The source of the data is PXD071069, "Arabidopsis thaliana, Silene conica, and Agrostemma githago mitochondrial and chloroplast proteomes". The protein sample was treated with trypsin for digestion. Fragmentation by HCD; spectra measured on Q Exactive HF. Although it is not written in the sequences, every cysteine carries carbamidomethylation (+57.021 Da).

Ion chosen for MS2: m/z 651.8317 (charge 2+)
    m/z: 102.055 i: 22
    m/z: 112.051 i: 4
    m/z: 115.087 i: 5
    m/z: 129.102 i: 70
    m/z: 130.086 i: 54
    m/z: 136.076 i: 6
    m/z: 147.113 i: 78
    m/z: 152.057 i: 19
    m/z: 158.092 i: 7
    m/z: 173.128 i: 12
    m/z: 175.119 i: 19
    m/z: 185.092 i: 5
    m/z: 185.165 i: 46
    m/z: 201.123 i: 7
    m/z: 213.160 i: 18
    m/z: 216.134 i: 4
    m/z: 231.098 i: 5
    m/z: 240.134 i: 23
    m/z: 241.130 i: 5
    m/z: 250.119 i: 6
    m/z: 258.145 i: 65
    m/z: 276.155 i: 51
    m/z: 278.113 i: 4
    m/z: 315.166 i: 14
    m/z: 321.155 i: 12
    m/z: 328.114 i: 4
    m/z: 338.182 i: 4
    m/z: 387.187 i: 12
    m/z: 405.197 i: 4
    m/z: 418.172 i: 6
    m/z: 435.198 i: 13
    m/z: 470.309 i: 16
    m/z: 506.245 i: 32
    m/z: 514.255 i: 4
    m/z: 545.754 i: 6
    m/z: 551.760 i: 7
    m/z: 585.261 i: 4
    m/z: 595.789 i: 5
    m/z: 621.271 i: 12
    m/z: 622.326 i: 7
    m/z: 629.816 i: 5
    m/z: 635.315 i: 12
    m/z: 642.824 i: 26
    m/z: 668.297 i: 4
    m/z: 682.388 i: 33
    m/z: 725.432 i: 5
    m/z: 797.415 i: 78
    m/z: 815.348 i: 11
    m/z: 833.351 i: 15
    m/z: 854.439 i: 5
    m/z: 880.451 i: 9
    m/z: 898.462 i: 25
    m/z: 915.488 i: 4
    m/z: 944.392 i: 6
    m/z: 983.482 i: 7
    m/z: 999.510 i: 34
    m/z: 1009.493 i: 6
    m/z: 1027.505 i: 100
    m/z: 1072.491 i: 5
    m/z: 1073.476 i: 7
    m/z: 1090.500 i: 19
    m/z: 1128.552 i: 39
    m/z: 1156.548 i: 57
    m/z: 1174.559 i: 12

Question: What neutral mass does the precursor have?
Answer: Subtract 1.00728 from the m/z and multiply the result by 2: 1301.649 Da.

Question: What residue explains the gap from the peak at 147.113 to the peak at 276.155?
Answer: The peaks are 129.042 apart, matching glutamate (E) with residue mass 129.043.

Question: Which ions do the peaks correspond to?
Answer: y1 147.113 | y2 276.155 | y3 405.197 | y4 506.245 | y5 621.271 | y7 833.351 | y9 1090.500 | y9^2 545.754 | b2 213.160 | b4 470.309 | b6 682.388 | b7 797.415 | b8 898.462 | b9 1027.505 | b9^2 514.255 | b10 1156.548 | y1-18 129.102 | y1-17 130.086 | y2-18 258.145 | y3-18 387.187 | y7-18 815.348 | y9-18 1072.491 | y9-17 1073.476 | b8-18 880.451 | b9-18 1009.493 | a2 185.165 | a9 999.510 | a10 1128.552 | precursor-18^2 642.824 | internal VT-28 173.128 | internal VT 201.123 | internal TE 231.098 | internal PDD 328.114 | immonium E 102.055

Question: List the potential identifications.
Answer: LVTRPDDTEEK, probability 99%

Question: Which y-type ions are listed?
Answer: y1, y2, y3, y4, y5, y7 and y9.